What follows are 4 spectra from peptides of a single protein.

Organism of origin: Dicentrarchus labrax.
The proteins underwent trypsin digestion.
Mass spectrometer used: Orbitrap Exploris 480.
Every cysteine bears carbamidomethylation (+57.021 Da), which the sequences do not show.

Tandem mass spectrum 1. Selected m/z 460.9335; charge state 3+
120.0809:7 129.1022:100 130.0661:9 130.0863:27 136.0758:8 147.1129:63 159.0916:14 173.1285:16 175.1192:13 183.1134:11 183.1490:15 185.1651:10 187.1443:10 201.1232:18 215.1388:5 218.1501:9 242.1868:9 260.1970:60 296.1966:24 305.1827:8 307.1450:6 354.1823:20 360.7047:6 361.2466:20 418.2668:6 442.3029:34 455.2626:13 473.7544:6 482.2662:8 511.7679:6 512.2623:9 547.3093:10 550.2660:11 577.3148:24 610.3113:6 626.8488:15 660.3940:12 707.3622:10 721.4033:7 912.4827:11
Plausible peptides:
- KVLQDHLQ[+0.9840]LSAK (prob. 99%)
Fragment assignments:
129.1022 → y1-H2O
147.1129 → y1
130.0863 → y1-NH3
577.3148 → y10++
201.1232 → y2-NH3
626.8488 → y11++
455.2626 → p-NH3+++
660.3940 → y6
912.4827 → y8
547.3093 → y5
218.1501 → y2
512.2623 → y9-NH3++
305.1827 → y3
482.2662 → b8++
721.4033 → b6
418.2668 → y4
473.7544 → b8-NH3++
511.7679 → y9-H2O++

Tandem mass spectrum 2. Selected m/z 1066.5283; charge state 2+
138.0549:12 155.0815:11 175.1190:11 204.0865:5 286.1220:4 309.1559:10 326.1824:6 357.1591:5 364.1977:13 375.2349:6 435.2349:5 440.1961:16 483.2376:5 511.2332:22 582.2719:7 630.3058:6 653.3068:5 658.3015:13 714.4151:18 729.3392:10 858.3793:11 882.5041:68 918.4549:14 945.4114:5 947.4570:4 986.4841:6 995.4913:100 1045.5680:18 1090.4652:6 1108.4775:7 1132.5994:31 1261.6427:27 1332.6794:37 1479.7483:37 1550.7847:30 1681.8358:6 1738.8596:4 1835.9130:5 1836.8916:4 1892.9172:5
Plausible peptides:
- AAPGPGMAFAESYPAPIETVR (prob. 99%)
Fragment assignments:
995.4913 → y19++
882.5041 → y8
1479.7483 → y13
1332.6794 → y12
1132.5994 → y10
1550.7847 → y14
1261.6427 → y11
511.2332 → PGPGMA internal
1045.5680 → y9
714.4151 → y6
440.1961 → PGPGM internal
918.4549 → y17++
175.1190 → y1
155.0815 → PG internal
309.1559 → PGPG internal
582.2719 → b7
1681.8358 → y15
375.2349 → y3
986.4841 → y19-H2O++
1892.9172 → y18
357.1591 → PGMA internal
1835.9130 → y17
653.3068 → b8
1738.8596 → y16
286.1220 → PGM internal

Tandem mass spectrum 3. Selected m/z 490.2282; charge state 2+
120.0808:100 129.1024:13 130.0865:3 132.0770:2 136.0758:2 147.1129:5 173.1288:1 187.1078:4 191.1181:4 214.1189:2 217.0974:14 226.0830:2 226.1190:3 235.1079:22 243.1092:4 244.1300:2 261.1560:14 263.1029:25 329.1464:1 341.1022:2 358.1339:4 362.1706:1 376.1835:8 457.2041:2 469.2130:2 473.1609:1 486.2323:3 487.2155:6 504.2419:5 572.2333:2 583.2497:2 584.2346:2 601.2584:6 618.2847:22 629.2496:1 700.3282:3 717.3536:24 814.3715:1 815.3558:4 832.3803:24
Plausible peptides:
- FDVNQDNK (prob. 99%)
Fragment assignments:
120.0808 → immonium F
263.1029 → b2
717.3536 → y6
832.3803 → y7
235.1079 → a2
618.2847 → y5
261.1560 → y2
129.1024 → y1-H2O
376.1835 → y3
601.2584 → y5-NH3
487.2155 → y4-NH3
504.2419 → y4
147.1129 → y1
243.1092 → NQ internal
358.1339 → NQD internal
815.3558 → y7-NH3
700.3282 → y6-NH3
486.2323 → y4-H2O
130.0865 → y1-NH3
244.1300 → y2-NH3
214.1189 → VN internal
457.2041 → DVNQ internal
362.1706 → b3
814.3715 → y7-H2O
329.1464 → DVN internal

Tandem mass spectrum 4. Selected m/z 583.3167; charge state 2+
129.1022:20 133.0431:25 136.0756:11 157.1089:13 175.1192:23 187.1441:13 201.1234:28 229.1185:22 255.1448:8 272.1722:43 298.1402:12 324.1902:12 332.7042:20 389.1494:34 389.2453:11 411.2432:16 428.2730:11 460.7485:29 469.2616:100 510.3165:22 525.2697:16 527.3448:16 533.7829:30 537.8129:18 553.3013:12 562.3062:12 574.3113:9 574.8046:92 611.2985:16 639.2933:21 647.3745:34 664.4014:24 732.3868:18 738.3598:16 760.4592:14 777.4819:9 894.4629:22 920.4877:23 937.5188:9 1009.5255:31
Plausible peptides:
- VECLHVRPR (prob. 99%)
Fragment assignments:
469.2616 → y7++
574.8046 → p-NH3++
272.1722 → y2
389.1494 → b3
647.3745 → y5-NH3
533.7829 → y8++
460.7485 → y7-NH3++
201.1234 → a2
133.0431 → immonium C(cam)
664.4014 → y5
175.1192 → y1
920.4877 → y7-NH3
510.3165 → y4-NH3
229.1185 → b2
894.4629 → b7
639.2933 → b5
332.7042 → y5++
525.2697 → y8-NH3++
738.3598 → b6
411.2432 → y3-NH3
527.3448 → y4
611.2985 → a5
760.4592 → y6-NH3
157.1089 → y1-H2O
324.1902 → y5-NH3++
428.2730 → y3
389.2453 → y6++
574.3113 → p-H2O++
937.5188 → y7
777.4819 → y6
255.1448 → y2-NH3

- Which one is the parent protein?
  Alpha-2-macroglobulin (LOC127362165, A0A8P4G730).

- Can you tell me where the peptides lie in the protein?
  KVLQDHLQLSAK (322-333), VECLHVRPR (649-657), AAPGPGMAFAESYPAPIETVR (727-747), FDVNQDNK (1280-1287).

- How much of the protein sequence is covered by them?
  Together they cover 50 out of 1460 residues (3%).